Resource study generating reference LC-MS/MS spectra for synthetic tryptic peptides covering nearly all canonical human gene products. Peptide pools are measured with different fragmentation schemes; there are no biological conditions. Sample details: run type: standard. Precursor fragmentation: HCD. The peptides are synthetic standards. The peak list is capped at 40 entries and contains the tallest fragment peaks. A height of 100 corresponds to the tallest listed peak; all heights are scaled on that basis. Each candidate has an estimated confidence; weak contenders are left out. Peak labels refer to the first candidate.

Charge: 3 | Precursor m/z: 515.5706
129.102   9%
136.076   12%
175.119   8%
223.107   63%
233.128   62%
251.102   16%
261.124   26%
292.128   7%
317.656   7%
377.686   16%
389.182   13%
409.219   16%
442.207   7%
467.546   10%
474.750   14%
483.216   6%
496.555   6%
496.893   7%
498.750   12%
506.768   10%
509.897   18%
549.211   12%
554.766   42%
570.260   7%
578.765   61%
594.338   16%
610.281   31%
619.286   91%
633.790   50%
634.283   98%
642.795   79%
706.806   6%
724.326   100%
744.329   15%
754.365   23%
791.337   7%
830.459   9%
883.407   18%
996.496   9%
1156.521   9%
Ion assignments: 175.119 = y1, 409.219 = y3, 594.338 = y5, 754.365 = y6, 377.686 = y6^2, 883.407 = y7, 442.207 = y7^2, 996.496 = y8, 498.750 = y8^2, 1156.521 = y9, 578.765 = y9^2, 642.795 = y10^2, 724.326 = y11^2, 483.216 = y11^3, 261.124 = b2, 389.182 = b3, 549.211 = b4, 791.337 = b6, 633.790 = y10-18^2, 634.283 = y10-17^2, 233.128 = a2, 509.897 = precursor-17^3, 292.128 = YQ internal, 136.076 = immonium Y
Peptide: PYQC(+57.02)IEC(+57.02)GKSFR
Posterior probability: 99%
Modified residues: carbamidomethylation on C4 and carbamidomethylation on C7; Elemental formula: C66H101N19O20S2; Error: -0.8 ppm; Backbone bonds with an ion: 9 of 11; Precursor neutral mass: 1543.690 Da; Stretches of unproven order: G8-K9, S10-F11